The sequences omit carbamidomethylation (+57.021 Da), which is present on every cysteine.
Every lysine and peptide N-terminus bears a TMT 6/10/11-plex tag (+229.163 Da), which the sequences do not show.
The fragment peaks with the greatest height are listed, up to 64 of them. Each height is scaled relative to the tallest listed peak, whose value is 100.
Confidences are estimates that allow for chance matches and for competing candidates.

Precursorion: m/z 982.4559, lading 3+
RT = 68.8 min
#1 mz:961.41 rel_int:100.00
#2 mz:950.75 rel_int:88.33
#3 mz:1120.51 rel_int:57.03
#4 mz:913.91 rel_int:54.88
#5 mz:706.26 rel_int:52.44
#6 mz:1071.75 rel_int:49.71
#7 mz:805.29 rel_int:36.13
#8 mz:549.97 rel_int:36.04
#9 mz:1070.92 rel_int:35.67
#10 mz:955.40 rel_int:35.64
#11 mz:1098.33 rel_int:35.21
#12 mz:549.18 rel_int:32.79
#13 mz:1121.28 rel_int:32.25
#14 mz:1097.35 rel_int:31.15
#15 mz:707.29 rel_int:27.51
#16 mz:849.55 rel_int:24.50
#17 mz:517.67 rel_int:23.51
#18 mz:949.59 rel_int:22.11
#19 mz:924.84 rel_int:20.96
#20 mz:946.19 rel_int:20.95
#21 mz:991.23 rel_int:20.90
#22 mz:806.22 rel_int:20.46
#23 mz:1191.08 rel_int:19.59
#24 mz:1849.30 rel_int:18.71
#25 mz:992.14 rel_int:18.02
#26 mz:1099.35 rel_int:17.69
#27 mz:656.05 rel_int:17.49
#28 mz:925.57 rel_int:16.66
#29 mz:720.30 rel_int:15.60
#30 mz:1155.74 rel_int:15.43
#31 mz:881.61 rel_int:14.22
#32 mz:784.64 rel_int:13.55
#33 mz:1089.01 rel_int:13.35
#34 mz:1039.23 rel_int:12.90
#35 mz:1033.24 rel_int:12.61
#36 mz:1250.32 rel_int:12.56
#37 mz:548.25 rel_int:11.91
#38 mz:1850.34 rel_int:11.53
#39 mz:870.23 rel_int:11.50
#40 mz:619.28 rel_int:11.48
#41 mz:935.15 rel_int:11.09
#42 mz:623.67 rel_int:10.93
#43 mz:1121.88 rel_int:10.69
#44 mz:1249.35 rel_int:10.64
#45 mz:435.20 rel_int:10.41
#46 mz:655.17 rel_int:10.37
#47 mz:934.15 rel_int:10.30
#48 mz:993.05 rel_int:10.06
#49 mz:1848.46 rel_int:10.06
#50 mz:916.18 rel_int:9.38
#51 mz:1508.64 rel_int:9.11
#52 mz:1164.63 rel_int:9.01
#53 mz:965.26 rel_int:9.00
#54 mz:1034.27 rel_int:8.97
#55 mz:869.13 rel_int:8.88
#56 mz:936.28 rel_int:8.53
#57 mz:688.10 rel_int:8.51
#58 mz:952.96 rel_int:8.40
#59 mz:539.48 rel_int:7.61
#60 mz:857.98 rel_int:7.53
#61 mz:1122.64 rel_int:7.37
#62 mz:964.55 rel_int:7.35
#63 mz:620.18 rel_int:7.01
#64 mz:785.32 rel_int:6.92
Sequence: LLM[Oxidation]EHLDPDEEEEEGEVSASTNAR (prob. 99%)
Modifications: oxidation on M3; Elemental formula: C118[13C]4H194N31[15N]O50S; Theoretical neutral mass: 2944.3447 Da; Share of listed intensity explained: 41%; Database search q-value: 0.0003; From protein: Nipped-B-like protein (NIPBL, Q6KC79); Residues: 2623-2646
Fragment ions:
m/z 548.25: y5
m/z 619.28: y6
m/z 706.26: y7
m/z 805.29: y8
m/z 934.15: y9
m/z 991.23: y10
m/z 1249.35: y12
m/z 1848.46: y17
m/z 924.84: y17(2+)
m/z 1039.23: y19(2+)
m/z 435.20: b5(2+)
m/z 1097.35: b7
m/z 549.18: b7(2+)
m/z 655.17: b9(2+)
m/z 720.30: b10(2+)
m/z 784.64: b11(2+)
m/z 913.91: b13(2+)
m/z 1070.92: b16(2+)
m/z 1098.33: y20-H2O(2+)
m/z 964.55: b6-H2O
m/z 1120.51: y11 or b17(2+)
m/z 707.29: y7 13C
m/z 806.22: y8 13C

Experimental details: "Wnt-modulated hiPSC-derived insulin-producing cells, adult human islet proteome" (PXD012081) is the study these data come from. The sample analysed here came from Homo sapiens. Experimental condition: run type: fraction series; material: hiPSC-derived pancreatic endocrine cells and adult pancreatic islets (mixed in TMT pool); extract: basic pH reversed-phase peptide fraction. Digestion of the proteins employed trypsin. Recorded with CID fragmentation (instrument: Orbitrap Fusion). Fragment tolerance: 0.5 m/z.